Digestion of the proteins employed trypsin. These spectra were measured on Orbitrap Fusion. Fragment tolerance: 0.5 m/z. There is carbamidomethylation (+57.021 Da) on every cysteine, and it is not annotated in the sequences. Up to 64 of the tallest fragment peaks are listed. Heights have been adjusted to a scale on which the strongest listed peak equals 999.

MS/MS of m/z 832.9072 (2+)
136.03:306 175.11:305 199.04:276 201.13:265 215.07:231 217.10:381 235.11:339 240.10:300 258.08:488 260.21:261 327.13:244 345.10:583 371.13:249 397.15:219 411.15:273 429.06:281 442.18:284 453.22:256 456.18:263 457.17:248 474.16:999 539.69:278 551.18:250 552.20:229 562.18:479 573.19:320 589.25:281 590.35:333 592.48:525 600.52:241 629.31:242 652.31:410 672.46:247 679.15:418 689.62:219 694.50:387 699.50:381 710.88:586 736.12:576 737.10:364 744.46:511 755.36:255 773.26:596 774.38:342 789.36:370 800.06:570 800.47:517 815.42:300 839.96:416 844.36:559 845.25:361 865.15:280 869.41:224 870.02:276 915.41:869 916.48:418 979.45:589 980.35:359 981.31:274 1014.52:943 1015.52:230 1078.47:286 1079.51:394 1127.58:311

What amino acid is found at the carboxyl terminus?
Lysine, written K.

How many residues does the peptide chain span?
A total of 15 residues.

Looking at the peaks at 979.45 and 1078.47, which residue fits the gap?
A gap of 99.02 fits valine (V), residue mass 99.07.

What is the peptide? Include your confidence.
1. SEQEIVAATM(ox)AELEK | near certain

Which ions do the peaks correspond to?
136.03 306 ?
175.11 305 ?
199.04 276 b2-H2O
201.13 265 ?
215.07 231 ?
217.10 381 b2
235.11 339 ?
240.10 300 ?
258.08 488 ?
260.21 261 ?
327.13 244 b3-H2O
345.10 583 b3
371.13 249 y3-H2O
397.15 219 ?
411.15 273 ?
429.06 281 ?
442.18 284 ?
453.22 256 ?
456.18 263 b4-H2O
457.17 248 ?
474.16 999 b4
539.69 278 y10++
551.18 250 ?
552.20 229 ?
562.18 479 ?
573.19 320 ?
589.25 281 y5
590.35 333 ?
592.48 525 ?
600.52 241 ?
629.31 242 ?
652.31 410 ?
672.46 247 ?
679.15 418 ?
689.62 219 ?
694.50 387 ?
699.50 381 ?
710.88 586 ?
736.12 576 ?
737.10 364 ?
744.46 511 ?
755.36 255 ?
773.26 596 ?
774.38 342 ?
789.36 370 y14++
800.06 570 ?
800.47 517 ?
815.42 300 ?
839.96 416 ?
844.36 559 ?
845.25 361 ?
865.15 280 ?
869.41 224 ?
870.02 276 ?
915.41 869 ?
916.48 418 ?
979.45 589 y9
980.35 359 y9 isotope
981.31 274 ?
1014.52 943 ?
1015.52 230 ?
1078.47 286 y10
1079.51 394 ?
1127.58 311 ?